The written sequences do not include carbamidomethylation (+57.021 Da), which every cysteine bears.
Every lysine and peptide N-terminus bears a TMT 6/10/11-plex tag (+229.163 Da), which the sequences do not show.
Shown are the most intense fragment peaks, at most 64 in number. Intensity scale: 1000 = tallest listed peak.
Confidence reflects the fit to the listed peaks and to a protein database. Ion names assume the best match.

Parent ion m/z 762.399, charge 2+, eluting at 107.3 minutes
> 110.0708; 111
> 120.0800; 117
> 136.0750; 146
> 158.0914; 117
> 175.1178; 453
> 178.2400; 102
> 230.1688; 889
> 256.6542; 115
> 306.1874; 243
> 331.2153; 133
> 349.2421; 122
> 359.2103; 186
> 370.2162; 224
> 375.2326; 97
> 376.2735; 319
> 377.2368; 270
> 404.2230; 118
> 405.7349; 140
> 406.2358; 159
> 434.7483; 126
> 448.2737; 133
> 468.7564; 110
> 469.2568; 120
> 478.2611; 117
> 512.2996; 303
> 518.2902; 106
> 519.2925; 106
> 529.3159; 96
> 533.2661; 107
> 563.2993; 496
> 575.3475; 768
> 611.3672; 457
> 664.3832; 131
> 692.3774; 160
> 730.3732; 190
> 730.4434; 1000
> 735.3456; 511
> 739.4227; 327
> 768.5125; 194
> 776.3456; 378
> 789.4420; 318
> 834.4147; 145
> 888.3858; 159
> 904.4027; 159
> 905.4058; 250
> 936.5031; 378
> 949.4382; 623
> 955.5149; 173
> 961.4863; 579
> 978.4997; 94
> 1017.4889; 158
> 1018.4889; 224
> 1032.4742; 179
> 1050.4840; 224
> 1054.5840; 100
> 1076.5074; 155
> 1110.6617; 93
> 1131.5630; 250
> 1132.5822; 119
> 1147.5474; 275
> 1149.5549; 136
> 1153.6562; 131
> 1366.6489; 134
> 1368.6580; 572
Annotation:
y1 +R	175.1178
y3 +LS	375.2326
y5 +TV	575.3475
y7 +VD	789.4420
y9 +GD	961.4863
y10 +D	1076.5074
y11 +A	1147.5474
b1 +F	377.2368
b2 +A	448.2737
b3 +D	563.2993
b5 +GD	735.3456
b6 +V	834.4147
b7 +D	949.4382
b8 +T	1050.4840
b9 +V	1149.5549
y1-NH3	158.0914
b8-H2O	1032.4742
a1	349.2421
Imm-F	120.0800
tag ion	230.1688
Suggested sequence: FADGDVDTVLSR [very high, 99%]
Mods: only the fixed ones
Chemical formula: C63[13C]4H107N16[15N]O23
Matched intensity: 42%
Backbone bonds with an ion: 9 of 11
Protein match: 10-formyltetrahydrofolate dehydrogenase (ALDH1L1, A0ABI7XFW3)
Protein's organism: Felis catus
Residues the ladder does not order: G4-D5, L10-S11
Probable second peptide in the scan: NPAVQAGSVVLLQGGEETQR, 3+, precursor 761.41. Ions: y3 404.2230, b3 512.2996, y4 533.2661, b4 611.3672, b5 739.4227, y7 776.3456, y8 904.4027, y9 1017.4889

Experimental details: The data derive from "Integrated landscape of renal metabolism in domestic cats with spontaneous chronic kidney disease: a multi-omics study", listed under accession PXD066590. The analysed material came from Felis catus. Sample details: material: kidney cortex. Cleaved with trypsin. Spectra from Orbitrap Fusion Lumos.